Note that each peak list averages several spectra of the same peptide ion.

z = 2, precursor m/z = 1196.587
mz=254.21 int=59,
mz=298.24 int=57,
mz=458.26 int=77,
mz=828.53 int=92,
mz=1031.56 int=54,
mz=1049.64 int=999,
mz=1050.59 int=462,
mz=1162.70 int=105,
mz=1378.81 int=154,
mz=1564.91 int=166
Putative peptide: LADLSAQEWESIPEIGDYSLR (0.60)
Peak labels:
y9	1049.64
y10	1162.70
y12	1378.81
y13	1564.91
b8	828.53
y9-18	1031.56
y9 iso1	1050.59

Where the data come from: The material is from Zea mays. Peptides were fragmented with HCD. Fragment masses are of low resolution, good to about 0.5 m/z.